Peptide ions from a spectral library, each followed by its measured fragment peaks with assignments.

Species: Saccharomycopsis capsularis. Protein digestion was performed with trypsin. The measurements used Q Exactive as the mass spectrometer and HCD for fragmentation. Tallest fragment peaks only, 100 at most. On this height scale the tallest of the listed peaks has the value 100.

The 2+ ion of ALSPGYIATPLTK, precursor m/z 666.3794
1147.624: 11% y11 | 1060.588: 26% y10 | 963.543: 41% y9 | 906.520: 33% y8 | 784.459: 12% | 743.459: 53% y7 | 725.444: 5% y7-H2O | 630.377: 69% y6
612.365: 17% y6-H2O | 585.296: 8% | 574.318: 10% y11 2+ | 569.311: 15% | 565.306: 6% y11-H2O 2+ | 559.343: 32% y5 | 530.802: 58% y10 2+ | 509.693: 4%
502.258: 8% | 484.275: 5% | 458.294: 100% y4 | 440.284: 9% y4-H2O | 431.226: 13% internal-PGYI | 429.085: 18% | 418.992: 6% | 411.198: 6%
405.174: 14% internal-SPGY | 403.231: 19% | 377.180: 23% | 359.026: 99% | 355.067: 16% | 341.013: 8% | 335.168: 5% | 318.143: 69% internal-PGY
312.190: 15% internal-TPL | 299.060: 16% | 290.148: 11% | 285.008: 11% | 277.103: 18% | 272.158: 22% b3 | 254.148: 5% b3-H2O | 250.067: 4%
249.159: 16% | 248.159: 39% y2 | 242.113: 21% internal-SPG | 239.094: 17% | 230.148: 10% y2-H2O | 226.119: 5% | 225.041: 10% | 224.101: 23% internal-SPG-H2O
213.160: 5% | 211.143: 12% internal-PL | 211.105: 6% | 201.122: 12% internal-LS | 193.096: 11% | 187.143: 5% | 187.069: 7% | 185.163: 7%
185.127: 91% b2 | 185.091: 19% internal-SP | 183.148: 14% internal-PL-CO | 177.099: 4% | 175.118: 5% | 173.128: 11% internal-LS-CO | 173.093: 6% internal-AT | 172.107: 6%
167.080: 6% internal-SP-H2O | 167.055: 18% | 157.133: 91% a2 | 157.097: 24% internal-SP-CO | 155.181: 4% | 155.081: 56% internal-PG | 154.906: 4% | 149.044: 10%
147.112: 23% y1 | 141.101: 5% | 136.075: 54% Imm-Y | 130.086: 12% y1-NH3 | 129.102: 32% y1-H2O | 127.086: 15% internal-PG-CO | 120.080: 13% | 119.049: 5%
113.923: 4% | 110.072: 6% | 104.744: 4%
Chance of being right: 0.99